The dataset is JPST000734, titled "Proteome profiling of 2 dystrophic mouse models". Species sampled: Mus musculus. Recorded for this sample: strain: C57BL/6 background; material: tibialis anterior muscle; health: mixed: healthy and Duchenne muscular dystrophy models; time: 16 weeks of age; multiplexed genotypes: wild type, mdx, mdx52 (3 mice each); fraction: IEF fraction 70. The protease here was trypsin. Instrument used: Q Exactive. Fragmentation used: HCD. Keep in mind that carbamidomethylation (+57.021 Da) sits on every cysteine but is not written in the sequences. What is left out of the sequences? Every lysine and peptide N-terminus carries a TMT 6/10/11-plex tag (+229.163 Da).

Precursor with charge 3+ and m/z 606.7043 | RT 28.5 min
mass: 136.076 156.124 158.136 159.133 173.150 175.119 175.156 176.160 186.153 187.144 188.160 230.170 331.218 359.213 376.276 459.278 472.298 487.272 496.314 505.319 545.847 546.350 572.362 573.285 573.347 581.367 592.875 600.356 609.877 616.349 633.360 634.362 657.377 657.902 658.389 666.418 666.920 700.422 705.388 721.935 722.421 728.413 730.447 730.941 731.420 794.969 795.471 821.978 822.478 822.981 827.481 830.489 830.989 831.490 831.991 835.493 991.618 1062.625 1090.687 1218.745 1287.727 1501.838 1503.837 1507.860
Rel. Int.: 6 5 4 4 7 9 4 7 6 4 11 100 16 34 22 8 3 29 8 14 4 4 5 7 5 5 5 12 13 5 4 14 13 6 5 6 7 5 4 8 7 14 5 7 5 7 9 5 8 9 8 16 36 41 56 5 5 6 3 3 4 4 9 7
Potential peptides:
1. EQLGAVKEEK (high, 99%)
Monoisotopic mass: 1817.0867 Da
Bonds covered: 9 of 9
Protein: Rho GTPase-activating protein 10 (Arhgap10, Q6Y5D8)
Residues: 122-131
Protein's organism: Mus musculus
Stretches of unproven order: none
Annotation:
| m/z | ion |
|---|---|
| 230.170 | intact tag |
| 331.218 | a1 |
| 359.213 | b1 |
| 376.276 | y1 |
| 459.278 | a2 |
| 487.272 | b2 |
| 496.314 | y4++ |
| 505.319 | y2 |
| 545.847 | y5++ |
| 546.350 | y5++ iso1 |
| 572.362 | a3 |
| 581.367 | y6++ |
| 592.875 | b7++ |
| 600.356 | b3 |
| 609.877 | y7++ |
| 616.349 | y3-H2O |
| 634.362 | y3 |
| 657.377 | b4 |
| 657.902 | y8-NH3++ |
| 666.418 | y8++ |
| 666.920 | y8++ iso1 |
| 700.422 | a5 |
| 721.935 | y9-NH3++ |
| 728.413 | b5 |
| 730.447 | y9++ |
| 827.481 | b6 |
| 991.618 | y4 |
| 1090.687 | y5 |
| 1218.745 | y7 |